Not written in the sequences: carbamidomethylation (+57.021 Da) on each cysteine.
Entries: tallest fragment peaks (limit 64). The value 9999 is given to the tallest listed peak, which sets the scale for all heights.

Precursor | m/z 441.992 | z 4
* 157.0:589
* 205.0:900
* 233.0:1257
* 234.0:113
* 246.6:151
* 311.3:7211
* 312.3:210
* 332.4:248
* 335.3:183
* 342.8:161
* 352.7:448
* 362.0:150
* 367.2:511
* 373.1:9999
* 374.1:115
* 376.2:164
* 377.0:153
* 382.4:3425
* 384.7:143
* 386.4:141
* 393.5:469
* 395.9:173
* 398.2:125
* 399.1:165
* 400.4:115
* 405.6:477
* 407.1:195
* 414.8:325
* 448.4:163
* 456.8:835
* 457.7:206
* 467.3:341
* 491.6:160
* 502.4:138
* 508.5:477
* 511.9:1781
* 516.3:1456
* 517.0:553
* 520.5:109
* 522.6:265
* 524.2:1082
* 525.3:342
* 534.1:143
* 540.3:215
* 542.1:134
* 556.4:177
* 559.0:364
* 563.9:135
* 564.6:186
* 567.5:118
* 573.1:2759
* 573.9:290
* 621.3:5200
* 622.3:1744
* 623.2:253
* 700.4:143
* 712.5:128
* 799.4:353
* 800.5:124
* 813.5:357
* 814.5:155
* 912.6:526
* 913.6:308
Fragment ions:
311.3  y_5++
621.3  y_5+
382.4  b_10+++
573.1  b_10++
511.9  y_13+++
622.3  y_5+ M+1
516.3  b_9++
233.0  b_2+
524.2  y_4+
205.0  a_2+
525.3  y_4+ M+1
467.3  y_3+
Peptide: TMVTKGKWVIPGYRE
Confidence in the match: 99%
Alternative assignments: nothing close
PTMs: none; Calculated mass: 1763.9393 Da; Intensity explained: 55%; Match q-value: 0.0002; Protein's organism: Schizosaccharomyces pombe; Precursor neutral mass: 1763.939 Da; Order not fixed by the main ion series: T1-M2, V3-V9, Y13-E15

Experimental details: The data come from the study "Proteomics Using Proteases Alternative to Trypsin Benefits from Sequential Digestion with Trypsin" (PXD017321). The sample was prepared from Schizosaccharomyces pombe OY26. Sample details: strain: oy26; material: whole cell lysate; extract: in-gel digest with GluC. The peptides result from digestion with Glu-C. MS instrument: LTQ Orbitrap Elite | fragmentation: CID. Fragment m/z values are accurate only to about 0.5.